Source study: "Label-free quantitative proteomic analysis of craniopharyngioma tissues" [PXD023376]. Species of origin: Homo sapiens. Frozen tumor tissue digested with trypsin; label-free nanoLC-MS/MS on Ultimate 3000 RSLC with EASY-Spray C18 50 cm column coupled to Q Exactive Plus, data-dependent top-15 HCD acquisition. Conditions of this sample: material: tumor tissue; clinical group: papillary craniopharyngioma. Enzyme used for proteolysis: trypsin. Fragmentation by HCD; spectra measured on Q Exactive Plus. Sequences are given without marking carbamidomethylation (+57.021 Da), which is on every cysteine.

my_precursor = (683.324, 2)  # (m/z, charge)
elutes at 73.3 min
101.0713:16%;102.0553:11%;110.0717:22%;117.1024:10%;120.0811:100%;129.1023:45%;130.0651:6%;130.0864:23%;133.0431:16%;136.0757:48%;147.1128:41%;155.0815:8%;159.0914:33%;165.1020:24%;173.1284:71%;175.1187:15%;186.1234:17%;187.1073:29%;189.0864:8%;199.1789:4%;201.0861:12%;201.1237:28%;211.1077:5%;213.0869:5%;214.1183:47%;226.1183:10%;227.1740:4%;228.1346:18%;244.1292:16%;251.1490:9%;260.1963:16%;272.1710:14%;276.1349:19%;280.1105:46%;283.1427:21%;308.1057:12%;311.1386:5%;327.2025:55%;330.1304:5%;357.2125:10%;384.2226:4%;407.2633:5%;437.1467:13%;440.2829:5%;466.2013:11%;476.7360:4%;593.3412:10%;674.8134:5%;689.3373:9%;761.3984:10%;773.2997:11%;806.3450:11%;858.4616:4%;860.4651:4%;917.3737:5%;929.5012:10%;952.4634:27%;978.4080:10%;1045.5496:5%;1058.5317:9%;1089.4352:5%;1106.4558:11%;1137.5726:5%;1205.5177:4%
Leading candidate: CFEAHQWFLK (prob. 99%)
PTMs: only the fixed ones
Formula: C65H88N16O15S
Intensity explained: 43%
Backbone bonds with an ion: 7 of 9
Protein match: Protein PML (PML, P29590)
Protein's organism: Homo sapiens
Order not shown by the fragments: C1-F2, H5-Q6
Explained peaks:
147.1128  y(1)
260.1963  y(2)
407.2633  y(3)
593.3412  y(4)
858.4616  y(6)
929.5012  y(7)
1058.5317  y(8)
308.1057  b(2)
437.1467  b(3)
773.2997  b(6)
1106.4558  b(8)
129.1023  y(1)-H2O
130.0864  y(1)-NH3
1089.4352  b(8)-NH3
133.0431  a(1)
280.1105  a(2)
674.8134  precursor-NH3++
466.2013  EAHQ internal
101.0713  immonium Q
102.0553  immonium E
110.0717  immonium H
120.0811  immonium F
159.0914  immonium W